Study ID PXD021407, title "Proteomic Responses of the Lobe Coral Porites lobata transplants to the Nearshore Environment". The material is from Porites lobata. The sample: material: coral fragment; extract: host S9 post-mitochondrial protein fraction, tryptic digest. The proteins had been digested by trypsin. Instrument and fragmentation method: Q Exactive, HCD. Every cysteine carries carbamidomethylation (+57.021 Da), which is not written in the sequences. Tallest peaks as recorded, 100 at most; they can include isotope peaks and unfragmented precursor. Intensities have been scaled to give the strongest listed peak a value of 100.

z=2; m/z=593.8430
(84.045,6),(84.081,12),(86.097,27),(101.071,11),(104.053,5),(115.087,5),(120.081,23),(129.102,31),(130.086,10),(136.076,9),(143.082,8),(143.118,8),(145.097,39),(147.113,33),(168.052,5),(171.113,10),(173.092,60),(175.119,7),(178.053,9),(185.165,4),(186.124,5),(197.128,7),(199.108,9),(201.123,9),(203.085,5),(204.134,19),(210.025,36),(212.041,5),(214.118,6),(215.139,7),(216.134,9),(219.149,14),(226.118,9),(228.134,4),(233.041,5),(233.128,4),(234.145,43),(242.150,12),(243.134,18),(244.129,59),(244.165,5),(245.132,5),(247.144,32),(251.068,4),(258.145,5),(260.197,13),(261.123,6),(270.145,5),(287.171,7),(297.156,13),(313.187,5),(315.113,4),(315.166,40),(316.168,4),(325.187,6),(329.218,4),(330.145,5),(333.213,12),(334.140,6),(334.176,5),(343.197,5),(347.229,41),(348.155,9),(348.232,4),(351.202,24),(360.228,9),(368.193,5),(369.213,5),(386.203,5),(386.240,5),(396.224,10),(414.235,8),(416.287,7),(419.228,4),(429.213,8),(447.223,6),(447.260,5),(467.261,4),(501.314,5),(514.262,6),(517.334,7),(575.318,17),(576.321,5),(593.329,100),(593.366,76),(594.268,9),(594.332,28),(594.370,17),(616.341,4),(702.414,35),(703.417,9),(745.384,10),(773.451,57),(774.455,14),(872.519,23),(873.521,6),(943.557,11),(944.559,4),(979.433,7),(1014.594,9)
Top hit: TAAAVAGQTGVIK, 0.99
Modifications: none
Precursor error: -0.2 ppm
Intensity explained: 47%
Observed mass: 1185.671 Da
Stretches of unproven order: T1-A2, G7-Q8, G10-V11
Peak annotations: 147.113 y1, 260.197 y2, 416.287 y4, 517.334 y5, 702.414 y7, 773.451 y8, 872.519 y9, 943.557 y10, 1014.594 y11, 173.092 b2, 244.129 b3, 315.166 b4, 414.235 b5, 129.102 y1-H2O, 130.086 y1-NH3, 343.197 y7-NH3++, 226.118 b3-H2O, 297.156 b4-H2O, 396.224 b5-H2O, 467.261 b6-H2O, 145.097 a2, 216.134 a3, 287.171 a4, 386.240 a5, 115.087 int AA-CO, 143.082 int AA, 143.118 int AV-CO, 171.113 int AV, 214.118 int AAA, 228.134 int VAG, 242.150 int AAV, 258.145 int TGV, 313.187 int AAAV, 386.203 int QTGV, 84.045 immonium Q-NH3, 84.081 immonium K-NH3, 86.097 immonium L/I, 101.071 immonium Q, 245.132 b3 M+1, 316.168 b4 M+1, 703.417 y7 M+1, 774.455 y8 M+1, 873.521 y9 M+1, 944.559 y10 M+1